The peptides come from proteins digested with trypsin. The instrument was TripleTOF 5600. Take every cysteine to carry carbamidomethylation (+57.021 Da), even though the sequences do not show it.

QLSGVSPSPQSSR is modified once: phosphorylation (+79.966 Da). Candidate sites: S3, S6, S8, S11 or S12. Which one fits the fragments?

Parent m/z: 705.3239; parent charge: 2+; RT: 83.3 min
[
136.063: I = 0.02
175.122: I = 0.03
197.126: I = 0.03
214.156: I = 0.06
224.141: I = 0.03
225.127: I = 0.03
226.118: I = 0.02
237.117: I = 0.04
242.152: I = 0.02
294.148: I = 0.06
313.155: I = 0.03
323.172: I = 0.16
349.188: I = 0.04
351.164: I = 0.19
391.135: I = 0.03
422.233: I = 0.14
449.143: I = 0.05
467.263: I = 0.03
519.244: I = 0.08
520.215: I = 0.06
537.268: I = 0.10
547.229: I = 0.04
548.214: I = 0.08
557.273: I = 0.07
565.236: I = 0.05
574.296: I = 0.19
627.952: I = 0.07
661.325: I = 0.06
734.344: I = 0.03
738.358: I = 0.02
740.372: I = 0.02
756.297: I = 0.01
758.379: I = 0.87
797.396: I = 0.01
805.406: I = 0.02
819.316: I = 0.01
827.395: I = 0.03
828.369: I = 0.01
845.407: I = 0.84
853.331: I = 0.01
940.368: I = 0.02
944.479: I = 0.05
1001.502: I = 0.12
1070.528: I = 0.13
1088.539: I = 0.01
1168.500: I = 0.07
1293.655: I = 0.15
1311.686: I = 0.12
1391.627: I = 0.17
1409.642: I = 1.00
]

Judged by b5+ at 565.236, y8+ at 845.407 and y10+ at 1001.502, the fit is to S3 and not to S6. y7+ at 758.379, y8+ at 845.407 and y10+ at 1001.502: consistent with S3, not with S8. What is seen for y5+ at 574.296, y7+ at 758.379 and y8+ at 845.407 fits S3 and does not fit S11. So it is S3: QLS[Phospho]GVSPSPQSSR.

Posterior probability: 0.99
Interpreted peaks: y1+ = 175.122 | y3+ = 349.188 | y5+ = 574.296 | y6+ = 661.325 | y7+ = 758.379 | y8+ = 845.407 | y9+ = 944.479 | y10+ = 1001.502 | y11+ = 1168.500 | b2+ = 242.152 | b5+ = 565.236 | y5-NH3+ = 557.273 | y7-H2O+ = 740.372 | y8-H2O+ = 827.395 | y8-NH3+ = 828.369 | y11-H3PO4+ = 1070.528 | b2-H2O+ = 224.141 | b2-NH3+ = 225.127 | b3-H2O+ = 391.135 | b4-NH3+ = 449.143 | b5-H3PO4+ = 467.263 | b5-H2O+ = 547.229 | b5-NH3+ = 548.214 | b8-NH3+ = 819.316 | a2+ = 214.156 | p+ = 1409.642 | int(PQ) = 226.118